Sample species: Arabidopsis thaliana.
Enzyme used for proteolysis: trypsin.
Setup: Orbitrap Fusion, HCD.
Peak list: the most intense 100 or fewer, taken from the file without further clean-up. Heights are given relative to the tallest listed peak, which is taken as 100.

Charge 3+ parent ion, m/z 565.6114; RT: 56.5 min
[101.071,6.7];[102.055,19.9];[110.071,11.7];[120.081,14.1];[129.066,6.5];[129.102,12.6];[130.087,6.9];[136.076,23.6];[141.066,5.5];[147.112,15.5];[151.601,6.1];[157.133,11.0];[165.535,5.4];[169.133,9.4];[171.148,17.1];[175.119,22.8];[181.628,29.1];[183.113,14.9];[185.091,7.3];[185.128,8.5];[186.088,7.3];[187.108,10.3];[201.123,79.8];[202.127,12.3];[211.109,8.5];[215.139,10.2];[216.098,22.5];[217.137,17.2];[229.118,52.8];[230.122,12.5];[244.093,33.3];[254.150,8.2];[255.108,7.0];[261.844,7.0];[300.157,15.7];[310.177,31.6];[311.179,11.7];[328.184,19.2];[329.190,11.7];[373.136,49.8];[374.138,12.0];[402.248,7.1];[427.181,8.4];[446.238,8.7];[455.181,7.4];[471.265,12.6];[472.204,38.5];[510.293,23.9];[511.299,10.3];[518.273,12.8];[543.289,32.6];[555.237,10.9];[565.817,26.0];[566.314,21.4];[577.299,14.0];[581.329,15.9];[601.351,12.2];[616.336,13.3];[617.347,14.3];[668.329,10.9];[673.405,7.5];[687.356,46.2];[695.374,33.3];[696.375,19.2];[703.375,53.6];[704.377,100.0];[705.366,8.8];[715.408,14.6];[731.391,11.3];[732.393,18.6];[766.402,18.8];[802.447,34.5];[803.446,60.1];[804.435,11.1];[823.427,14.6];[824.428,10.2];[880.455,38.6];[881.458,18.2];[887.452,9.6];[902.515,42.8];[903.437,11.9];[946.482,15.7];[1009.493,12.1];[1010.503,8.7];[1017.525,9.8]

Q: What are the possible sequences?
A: NEEVITEGGANASLYK, 0.99

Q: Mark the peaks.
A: 102.055 = imm E; 129.102 = y1-H2O+; 130.087 = y1-NH3+; 136.076 = imm Y; 147.112 = y1+; 186.088 = int(GGA); 216.098 = a2+; 244.093 = b2+; 310.177 = y2+; 311.179 = y2+ isotope; 373.136 = b3+; 374.138 = b3+ isotope; 455.181 = b4-NH3+; 472.204 = b4+; 510.293 = y4+; 511.299 = y4+ isotope; 581.329 = y5+; 668.329 = b6-H2O+; 695.374 = y6+; 696.375 = y6+ isotope; 766.402 = y7+; 823.427 = y8+; 824.428 = y8+ isotope; 880.455 = y9+; 881.458 = y9+ isotope; 1009.493 = y10+; 1010.503 = y10+ isotope

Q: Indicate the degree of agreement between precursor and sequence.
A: Taking 565.6126 as the calculated m/z, the error equals -2.1 ppm.

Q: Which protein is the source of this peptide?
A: At1g70770 (F15H11.2, Q9S791), residues 518 to 533 (other genes whose proteins hold it: 2).

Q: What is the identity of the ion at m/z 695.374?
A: Assignment for m/z 695.374: y6+, i.e. the last 6 residues (NASLYK), charge 1+.

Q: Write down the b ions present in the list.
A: b2, b3 and b4.